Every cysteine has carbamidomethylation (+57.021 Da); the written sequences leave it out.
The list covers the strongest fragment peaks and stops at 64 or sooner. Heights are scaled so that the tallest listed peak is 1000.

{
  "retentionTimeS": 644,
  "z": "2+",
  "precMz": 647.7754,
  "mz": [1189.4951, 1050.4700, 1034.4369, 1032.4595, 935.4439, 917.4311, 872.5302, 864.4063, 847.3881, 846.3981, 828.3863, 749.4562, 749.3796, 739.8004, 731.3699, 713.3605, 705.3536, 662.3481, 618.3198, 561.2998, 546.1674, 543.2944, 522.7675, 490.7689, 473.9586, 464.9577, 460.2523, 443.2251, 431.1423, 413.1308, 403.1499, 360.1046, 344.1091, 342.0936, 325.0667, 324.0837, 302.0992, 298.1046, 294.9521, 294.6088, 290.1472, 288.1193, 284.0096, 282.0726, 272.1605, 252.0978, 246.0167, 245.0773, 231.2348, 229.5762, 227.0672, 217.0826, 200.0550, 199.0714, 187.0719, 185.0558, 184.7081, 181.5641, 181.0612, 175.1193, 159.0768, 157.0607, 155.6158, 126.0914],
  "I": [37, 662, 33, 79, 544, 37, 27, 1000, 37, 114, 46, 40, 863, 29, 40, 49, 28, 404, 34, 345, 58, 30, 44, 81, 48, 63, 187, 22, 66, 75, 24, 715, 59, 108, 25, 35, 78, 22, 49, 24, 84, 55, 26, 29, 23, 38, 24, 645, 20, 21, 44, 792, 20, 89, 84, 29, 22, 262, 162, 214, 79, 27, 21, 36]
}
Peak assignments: y_1 +R = 175.1193 | y_2 +D = 290.1472 | y_3 +K[+42.0106] = 460.2523 | y_4 +T = 561.2998 | y_5 +T = 662.3481 | y_6 +S = 749.3796 | y_7 +D = 864.4063 | y_8 +A = 935.4439 | y_9 +D = 1050.4700 | b_2 +DE = 245.0773 | b_3 +D = 360.1046 | b_4 +A = 431.1423 | b_5 +D = 546.1674 | y_3-NH3 = 443.2251 | y_4-H2O = 543.2944 | y_6-H2O = 731.3699 | y_7-H2O = 846.3981 | y_7-NH3 = 847.3881 | y_8-H2O = 917.4311 | y_9-H2O = 1032.4595 | b_2-H2O = 227.0672 | b_3-H2O = 342.0936 | b_4-H2O = 413.1308 | a_2 = 217.0826 | a_4 = 403.1499 | int. DA-CO = 159.0768 | int. DA = 187.0719 | int. TK[+42.0106] = 272.1605 | int. DAD = 302.0992 | K(ac)-NH3 immonium = 126.0914
Best hit: DEDADSTTK[+42.0106]DR
Estimated probability: 0.99
Runners-up: none
Formula: C49H79N15O26; Intensity explained: 82%; Bond coverage: 9 of 10; Protein: Heat shock protein 104 (HSP104, P31539); Protein positions: 434-444; Measured neutral mass: 1293.536 Da; Residues whose order the peaks leave open: D1-E2

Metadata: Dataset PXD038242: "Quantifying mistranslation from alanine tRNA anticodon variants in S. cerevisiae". The biological source of the sample is Saccharomyces cerevisiae. Cleaved with trypsin. Run on Orbitrap Eclipse, fragmented with HCD.